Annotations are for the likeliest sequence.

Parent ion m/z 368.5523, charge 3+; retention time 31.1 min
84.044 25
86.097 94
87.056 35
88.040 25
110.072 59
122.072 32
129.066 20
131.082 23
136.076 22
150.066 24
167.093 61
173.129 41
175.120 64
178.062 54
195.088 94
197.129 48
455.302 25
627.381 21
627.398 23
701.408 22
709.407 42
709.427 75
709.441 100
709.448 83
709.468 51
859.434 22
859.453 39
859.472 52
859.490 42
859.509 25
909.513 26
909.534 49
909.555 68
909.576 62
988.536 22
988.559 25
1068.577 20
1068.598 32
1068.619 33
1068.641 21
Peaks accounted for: 86.097 [imm(L/I)]; 110.072 [imm(H)]; 167.093 [a2]; 175.120 [y1]; 195.088 [b2]; 709.448 [y6]; 909.555 [y8]
Top candidate: GHSLPPIARR - fairly confident, 85%
Formula: C48H82N18O12
Error: -0.8 ppm
Intensity explained: 31%
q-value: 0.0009
Species: Homo sapiens

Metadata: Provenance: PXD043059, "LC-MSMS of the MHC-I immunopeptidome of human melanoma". Sample: Homo sapiens. The sample: extract: MHC class I immunoprecipitated peptides. Was there a digestion step? No, the peptides were measured without protease treatment. Acquired on orbitrap.